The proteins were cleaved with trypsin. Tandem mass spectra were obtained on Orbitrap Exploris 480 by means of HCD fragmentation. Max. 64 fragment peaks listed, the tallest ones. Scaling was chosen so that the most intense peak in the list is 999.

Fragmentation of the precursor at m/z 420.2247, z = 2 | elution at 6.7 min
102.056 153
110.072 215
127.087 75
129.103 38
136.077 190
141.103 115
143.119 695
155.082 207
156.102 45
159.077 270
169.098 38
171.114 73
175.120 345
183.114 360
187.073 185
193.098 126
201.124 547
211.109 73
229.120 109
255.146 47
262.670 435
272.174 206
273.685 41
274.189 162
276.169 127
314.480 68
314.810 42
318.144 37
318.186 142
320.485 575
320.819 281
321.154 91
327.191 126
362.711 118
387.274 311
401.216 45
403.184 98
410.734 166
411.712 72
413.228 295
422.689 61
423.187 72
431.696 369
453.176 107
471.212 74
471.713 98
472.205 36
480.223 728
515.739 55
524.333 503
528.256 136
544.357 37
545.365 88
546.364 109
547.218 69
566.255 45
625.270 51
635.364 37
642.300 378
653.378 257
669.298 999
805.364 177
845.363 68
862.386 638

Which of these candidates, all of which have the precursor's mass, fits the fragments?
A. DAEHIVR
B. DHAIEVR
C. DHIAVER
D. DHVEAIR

Answer A: DAEHIVR.

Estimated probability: 99%
Assigned peaks: 524.333 -> y4; 262.670 -> y4++; 175.120 -> y1; 387.274 -> y3; 159.077 -> a2; 653.378 -> y5; 110.072 -> imm(H); 187.073 -> b2; 274.189 -> y2; 102.056 -> imm(E); 318.186 -> y5-H2O++; 327.191 -> y5++; 362.711 -> y6++; 453.176 -> b4; 411.712 -> p-NH3++; 566.255 -> b5; 635.364 -> y5-H2O